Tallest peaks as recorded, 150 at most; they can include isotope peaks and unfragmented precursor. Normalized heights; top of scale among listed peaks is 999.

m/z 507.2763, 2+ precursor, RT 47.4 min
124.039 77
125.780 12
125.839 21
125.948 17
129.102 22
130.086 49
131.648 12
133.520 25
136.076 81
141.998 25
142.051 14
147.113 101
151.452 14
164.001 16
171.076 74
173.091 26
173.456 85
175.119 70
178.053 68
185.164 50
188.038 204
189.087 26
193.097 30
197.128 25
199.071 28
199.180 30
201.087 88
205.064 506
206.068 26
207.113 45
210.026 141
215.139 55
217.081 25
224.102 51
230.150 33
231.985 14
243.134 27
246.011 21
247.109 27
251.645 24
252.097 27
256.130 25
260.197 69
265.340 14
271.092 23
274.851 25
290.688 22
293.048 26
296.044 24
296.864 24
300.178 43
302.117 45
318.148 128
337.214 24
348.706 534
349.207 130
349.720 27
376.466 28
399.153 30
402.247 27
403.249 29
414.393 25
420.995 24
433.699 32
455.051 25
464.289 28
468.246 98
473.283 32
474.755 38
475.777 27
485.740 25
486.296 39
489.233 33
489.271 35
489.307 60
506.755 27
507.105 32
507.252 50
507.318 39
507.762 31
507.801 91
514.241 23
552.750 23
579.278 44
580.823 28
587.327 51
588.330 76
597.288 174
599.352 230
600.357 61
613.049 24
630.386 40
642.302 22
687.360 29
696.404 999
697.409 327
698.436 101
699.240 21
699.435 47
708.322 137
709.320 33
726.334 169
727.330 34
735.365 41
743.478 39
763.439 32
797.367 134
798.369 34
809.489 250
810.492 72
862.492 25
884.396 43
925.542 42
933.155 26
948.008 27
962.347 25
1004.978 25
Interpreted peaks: 175.119 = y(1) +R; 599.352 = y(5); 300.178 = y(5)²⁺; 696.404 = y(6) +P; 348.706 = y(6)²⁺; 809.489 = y(7) +L; 205.064 = b(2) +GM(ox); 318.148 = b(3) +L; 206.068 = b(2) 13C; 349.207 = y(6)²⁺ 13C; 600.357 = y(5) 13C; 697.409 = y(6) 13C; 810.492 = y(7) 13C
Best match: GM(ox)LPPLVDR
Match confidence: good
Calculated mass: 1012.5376 Da
Error: +0.5 ppm
Intensity explained: 43%
Source protein: DNA-directed RNA polymerase subunit beta' (rpoC, Q3ZX00)
Protein positions: 856-864
Protein's organism: Dehalococcoides mccartyi
Neutral mass: 1012.538 Da

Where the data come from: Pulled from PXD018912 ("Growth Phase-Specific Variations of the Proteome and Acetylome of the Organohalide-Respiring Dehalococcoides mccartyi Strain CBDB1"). The material is from Dehalococcoides mccartyi CBDB1. Experimental condition: strain: CBDB1; material: cells; medium: carbonate-buffered synthetic medium with acetate, hydrogen and 1,2,3-trichlorobenzene. Peptides were generated by digestion with trypsin.